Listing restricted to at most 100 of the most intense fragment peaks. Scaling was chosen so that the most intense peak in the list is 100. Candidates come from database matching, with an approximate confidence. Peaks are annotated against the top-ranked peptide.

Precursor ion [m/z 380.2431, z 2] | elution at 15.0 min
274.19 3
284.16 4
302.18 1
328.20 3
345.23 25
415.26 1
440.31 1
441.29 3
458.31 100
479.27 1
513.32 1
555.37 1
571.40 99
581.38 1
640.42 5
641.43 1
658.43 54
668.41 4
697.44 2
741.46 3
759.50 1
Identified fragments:
| m/z | ion |
|---|---|
| 458.31 | y(4) |
| 571.40 | y(5) |
| 658.43 | y(6) |
| 345.23 | y(3) |
| 640.42 | y(6)-H2O |
| 284.16 | b(3)-H2O |
| 441.29 | y(4)-NH3 |
| 274.19 | y(2) |
| 328.20 | y(3)-NH3 |
| 302.18 | b(3) |
| 415.26 | b(4) |
Leading candidate: TSIIAVR
Est. probability: 98%
Modifications: none; Elemental formula: C33H62N10O10; Monoisotopic mass: 758.4650 Da; Precursor error: +8.7 ppm; Share of listed intensity explained: 94%; Cleavages seen: 5 of 6; Observed mass: 758.472 Da; Cleavage: one end was not made by the enzyme

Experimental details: Derived from Phytophthora nicotianae. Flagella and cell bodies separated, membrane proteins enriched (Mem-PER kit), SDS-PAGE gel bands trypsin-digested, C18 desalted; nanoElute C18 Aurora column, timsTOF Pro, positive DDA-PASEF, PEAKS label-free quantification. Sample conditions: material: zoospore flagella membrane fraction; time: zoospore stage; medium: V8 liquid medium, then 2% water agar for 7 days, zoospores released in water; extract: membrane-enriched (Mem-PER), SDS-PAGE gel band in-gel tryptic digest. Enzymatic digestion was performed using trypsin. Measurements were performed with timsTOF Pro as the instrument.